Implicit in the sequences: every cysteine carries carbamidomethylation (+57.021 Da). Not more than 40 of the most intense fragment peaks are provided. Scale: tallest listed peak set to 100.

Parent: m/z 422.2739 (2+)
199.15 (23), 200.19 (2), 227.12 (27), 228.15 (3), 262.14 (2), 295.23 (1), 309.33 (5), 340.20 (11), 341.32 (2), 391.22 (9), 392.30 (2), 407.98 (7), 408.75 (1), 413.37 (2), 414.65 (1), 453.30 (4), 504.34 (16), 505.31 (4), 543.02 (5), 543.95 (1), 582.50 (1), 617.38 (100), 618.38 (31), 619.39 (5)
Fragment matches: y4 = 504.34, y5 +L = 617.38, y5++ = 309.33, b2 +II = 227.12, b3 +L = 340.20, a2 = 199.15, y4 M+1 = 505.31, y5 M+1 = 618.38
Peptide: IILK[Carbamyl]ASR
Reliability: likely, 75%
Other contenders: ILKNLSR, unlikely, 5%
The evidence is split between these peptides.
Neutral mass: 842.533 Da

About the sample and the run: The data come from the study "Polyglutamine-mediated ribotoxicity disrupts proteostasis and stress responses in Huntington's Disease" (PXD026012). Species listed for the study: Homo sapiens and Mus musculus. Sample conditions: method: CID, ion trap MS/MS peak list (MaxQuant). Digested with trypsin. Fragment tolerance: 0.5 m/z.